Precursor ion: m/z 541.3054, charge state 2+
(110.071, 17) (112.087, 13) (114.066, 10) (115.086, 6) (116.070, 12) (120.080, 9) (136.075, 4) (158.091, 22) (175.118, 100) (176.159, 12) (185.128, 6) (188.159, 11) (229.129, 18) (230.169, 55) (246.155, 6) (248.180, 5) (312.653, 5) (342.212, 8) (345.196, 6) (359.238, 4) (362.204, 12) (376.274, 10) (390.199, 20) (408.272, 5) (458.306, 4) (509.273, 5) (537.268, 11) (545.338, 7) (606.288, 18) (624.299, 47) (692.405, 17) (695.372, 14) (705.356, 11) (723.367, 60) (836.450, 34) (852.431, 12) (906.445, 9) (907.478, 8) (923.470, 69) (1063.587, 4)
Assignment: [TMT6plex]-C[Carbamidomethyl]FSVLAR 99%
Elemental formula: C45[13C]4H81N12[15N]O12S
Calculated mass: 1080.5953 Da
Matched intensity: 71%
Cleavages seen: 6 of 6
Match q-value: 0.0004
Precursor neutral mass: 1080.596 Da
Fragment annotation: 175.118 -> y1; 246.155 -> y2; 359.238 -> y3; 458.306 -> y4; 545.338 -> y5; 692.405 -> y6; 390.199 -> b1; 537.268 -> b2; 624.299 -> b3; 723.367 -> b4; 836.450 -> b5; 158.091 -> y1-NH3; 229.129 -> y2-NH3; 342.212 -> y3-NH3; 606.288 -> b3-H2O; 705.356 -> b4-H2O; 362.204 -> a1; 509.273 -> a2; 695.372 -> a4; 185.128 -> int(LA); 112.087 -> imm(R-NH3); 120.080 -> imm(F); 230.169 -> whole tag

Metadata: organism=Nematostella vectensis. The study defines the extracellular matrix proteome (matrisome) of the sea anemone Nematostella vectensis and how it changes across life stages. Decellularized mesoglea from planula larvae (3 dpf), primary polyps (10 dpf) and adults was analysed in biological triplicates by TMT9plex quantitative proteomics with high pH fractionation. Sample details: material: decellularized mesoglea (extracellular matrix). Digestion was done with trypsin. Instrument used: Q Exactive.